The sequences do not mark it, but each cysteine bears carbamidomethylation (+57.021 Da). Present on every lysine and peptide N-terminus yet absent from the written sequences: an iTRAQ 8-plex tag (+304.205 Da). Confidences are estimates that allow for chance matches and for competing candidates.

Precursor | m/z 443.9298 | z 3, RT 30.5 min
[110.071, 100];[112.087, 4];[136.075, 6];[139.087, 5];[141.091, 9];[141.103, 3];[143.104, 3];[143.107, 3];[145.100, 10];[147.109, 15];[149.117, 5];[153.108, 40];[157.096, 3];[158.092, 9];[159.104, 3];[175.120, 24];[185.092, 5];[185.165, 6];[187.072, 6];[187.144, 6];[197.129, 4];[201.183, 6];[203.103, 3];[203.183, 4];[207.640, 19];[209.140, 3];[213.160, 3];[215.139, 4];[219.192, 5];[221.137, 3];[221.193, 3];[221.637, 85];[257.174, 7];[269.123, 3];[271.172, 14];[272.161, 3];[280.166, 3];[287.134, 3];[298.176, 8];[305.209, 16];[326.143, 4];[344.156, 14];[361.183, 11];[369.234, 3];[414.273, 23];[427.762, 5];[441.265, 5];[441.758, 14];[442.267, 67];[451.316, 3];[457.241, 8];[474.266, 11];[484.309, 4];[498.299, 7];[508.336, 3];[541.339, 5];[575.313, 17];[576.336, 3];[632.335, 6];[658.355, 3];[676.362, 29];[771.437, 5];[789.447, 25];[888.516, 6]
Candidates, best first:
* HVLTTLGER (confidence 99%)
Chemical formula: C51[13C]7H100N17[15N]O17
Theoretical neutral mass: 1328.7719 Da
Precursor error: -3.3 ppm
Backbone bonds with an ion: 7 of 8
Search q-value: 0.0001
What each peak is:
110.071  imm H
112.087  imm R-17
158.092  y1-17
175.120  y1
185.092  internal-TT-18
185.165  internal-VL-28
187.072  internal-GE
187.144  internal-LT-28
197.129  internal-LT-18
203.103  internal-TT
213.160  internal-VL
215.139  internal-LT
221.637  b1(2+)
271.172  b2(2+)
272.161  internal-TLG
287.134  y2-17
344.156  y3-17
361.183  y3
369.234  b4-18(2+)
414.273  a1
442.267  b1
457.241  y4-17
474.266  y4
541.339  b2
575.313  y5
658.355  y6-18
676.362  y6
771.437  y7-18
789.447  y7
888.516  y8

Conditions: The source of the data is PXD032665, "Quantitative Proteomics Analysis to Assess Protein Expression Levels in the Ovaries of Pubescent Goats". Organism of origin: Capra hircus. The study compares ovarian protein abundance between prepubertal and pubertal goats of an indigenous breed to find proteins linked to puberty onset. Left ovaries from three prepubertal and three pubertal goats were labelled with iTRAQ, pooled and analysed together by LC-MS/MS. Experimental condition: strain: Anhui white goat; material: ovary; itraq mix: prepubertal and pubertal ovaries. Proteolysis: trypsin. Measurements were performed with Q Exactive HF as the instrument.